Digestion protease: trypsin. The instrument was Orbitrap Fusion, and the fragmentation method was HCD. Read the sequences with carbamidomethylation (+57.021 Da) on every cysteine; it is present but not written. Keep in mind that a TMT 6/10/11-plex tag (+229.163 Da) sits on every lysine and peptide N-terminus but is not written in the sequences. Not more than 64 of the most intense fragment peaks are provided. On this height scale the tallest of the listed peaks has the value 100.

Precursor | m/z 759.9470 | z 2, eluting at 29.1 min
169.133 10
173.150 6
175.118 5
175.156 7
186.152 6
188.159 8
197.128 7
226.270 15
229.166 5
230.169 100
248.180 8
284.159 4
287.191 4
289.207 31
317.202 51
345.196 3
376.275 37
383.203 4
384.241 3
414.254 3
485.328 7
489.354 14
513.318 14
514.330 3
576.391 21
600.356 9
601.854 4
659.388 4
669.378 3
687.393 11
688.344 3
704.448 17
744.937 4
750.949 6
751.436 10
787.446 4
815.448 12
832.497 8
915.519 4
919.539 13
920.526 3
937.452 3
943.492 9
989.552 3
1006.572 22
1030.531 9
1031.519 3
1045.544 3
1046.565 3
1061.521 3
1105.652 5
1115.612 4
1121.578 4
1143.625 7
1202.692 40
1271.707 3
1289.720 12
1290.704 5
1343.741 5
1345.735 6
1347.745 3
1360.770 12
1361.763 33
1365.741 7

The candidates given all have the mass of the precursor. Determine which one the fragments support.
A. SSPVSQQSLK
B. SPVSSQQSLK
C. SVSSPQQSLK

Chosen: B (SPVSSQQSLK).

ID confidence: secure
Peak annotations: y1 376.275; y2 489.354; y3 576.391; y4 704.448; y5 832.497; y6 919.539; y7 1006.572; y8 1105.652; y9 1202.692; y9 2+ 601.854; b1 317.202; b2 414.254; b3 513.318; b4 600.356; b5 687.393; b6 815.448; b7 943.492; b8 1030.531; b9 1143.625; y7-NH3 989.552; b5-H2O 669.378; a1 289.207; a3 485.328; a5 659.388; a6 787.446; prec-H2O 2+ 750.949; prec-NH3 2+ 751.436; internal PV-CO 169.133; internal PV 197.128; internal PVS 284.159; whole tag 230.169